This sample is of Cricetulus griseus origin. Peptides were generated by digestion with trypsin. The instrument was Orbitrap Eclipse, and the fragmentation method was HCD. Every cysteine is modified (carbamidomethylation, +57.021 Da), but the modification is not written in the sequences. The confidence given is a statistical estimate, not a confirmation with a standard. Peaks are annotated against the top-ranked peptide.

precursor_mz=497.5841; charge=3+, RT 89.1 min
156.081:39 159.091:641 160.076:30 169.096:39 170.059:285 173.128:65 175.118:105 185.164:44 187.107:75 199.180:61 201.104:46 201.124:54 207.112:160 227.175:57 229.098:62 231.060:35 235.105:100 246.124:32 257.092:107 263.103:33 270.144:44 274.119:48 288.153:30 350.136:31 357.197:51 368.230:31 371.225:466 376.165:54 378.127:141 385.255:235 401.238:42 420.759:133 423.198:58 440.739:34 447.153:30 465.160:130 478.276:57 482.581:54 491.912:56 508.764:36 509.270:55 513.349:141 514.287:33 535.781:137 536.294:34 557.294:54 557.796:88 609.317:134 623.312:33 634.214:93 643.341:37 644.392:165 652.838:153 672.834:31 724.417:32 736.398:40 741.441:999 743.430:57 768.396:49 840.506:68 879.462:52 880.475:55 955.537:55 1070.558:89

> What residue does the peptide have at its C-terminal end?
The residue is arginine (R).

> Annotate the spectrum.
y1 = 175.118 | y3 = 385.255 | y4 = 513.349 | y5 = 644.392 | y6 = 741.441 | y6 2+ = 371.225 | y7 = 840.506 | y7 2+ = 420.759 | y8 = 955.537 | y8 2+ = 478.276 | y9 = 1070.558 | y9 2+ = 535.781 | y10 2+ = 609.317 | y11 2+ = 652.838 | b2 = 274.119 | y3-NH3 = 368.230 | y6-NH3 = 724.417 | a2 = 246.124 | precursor-NH3 3+ = 491.912 | internal PM-CO = 201.104 | internal SF-CO = 207.112 | internal PM = 229.098 | internal DD = 231.060 | internal SF = 235.105 | internal FD = 263.103 | internal SFD = 350.136 | internal PMK = 357.197 | internal FDD = 378.127 | internal SFDD = 465.160 | Imm-W = 159.091

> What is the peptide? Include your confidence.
{"WSFDDVPMKPLR": "99%"}
Likely interfering peptide: LSSLIILMPHHVEPLER, 4+, precursor 496.78. Ions: b2 = 201.124 | b3 = 288.153 | b4 = 401.238 | y5 = 643.341 | y7 = 879.462